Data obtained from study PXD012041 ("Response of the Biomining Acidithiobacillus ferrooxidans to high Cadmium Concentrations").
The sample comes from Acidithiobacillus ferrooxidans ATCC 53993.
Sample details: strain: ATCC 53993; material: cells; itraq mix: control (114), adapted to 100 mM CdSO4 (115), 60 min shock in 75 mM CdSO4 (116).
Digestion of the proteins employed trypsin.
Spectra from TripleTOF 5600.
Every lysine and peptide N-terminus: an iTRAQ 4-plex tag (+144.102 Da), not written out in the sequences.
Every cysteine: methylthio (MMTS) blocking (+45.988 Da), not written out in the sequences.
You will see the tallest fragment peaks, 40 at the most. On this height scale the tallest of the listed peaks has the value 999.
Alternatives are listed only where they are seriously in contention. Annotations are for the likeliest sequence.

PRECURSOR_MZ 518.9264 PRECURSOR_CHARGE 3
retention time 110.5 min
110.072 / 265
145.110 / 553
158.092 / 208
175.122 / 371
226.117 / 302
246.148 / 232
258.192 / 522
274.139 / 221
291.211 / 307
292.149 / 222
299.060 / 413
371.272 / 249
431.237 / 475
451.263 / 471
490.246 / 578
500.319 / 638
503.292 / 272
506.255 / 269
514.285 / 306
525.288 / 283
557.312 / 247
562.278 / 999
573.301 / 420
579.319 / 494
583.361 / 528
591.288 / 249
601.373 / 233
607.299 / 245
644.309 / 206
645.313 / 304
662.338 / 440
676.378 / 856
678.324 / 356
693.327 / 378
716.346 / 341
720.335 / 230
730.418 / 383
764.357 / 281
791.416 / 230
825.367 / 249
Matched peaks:
145.11	whole tag
158.09	y1-NH3
175.12	y1
292.15	b1
431.24	y4
562.28	y5
607.30	b4
678.32	b5
693.33	y6
764.36	y7
791.42	b6
Candidate peptides:
* M(+15.99)VDTALAMMGQAR [0.95]
Formula: C60[13C]3H111N18[15N]O20S3; Calculated mass: 1553.7486 Da; Precursor error: +5.6 ppm; Explained intensity: 29%; Bond coverage: 8 of 12; Neutral mass: 1553.757 Da; Residues the ladder does not order: V2-T4, G10-A12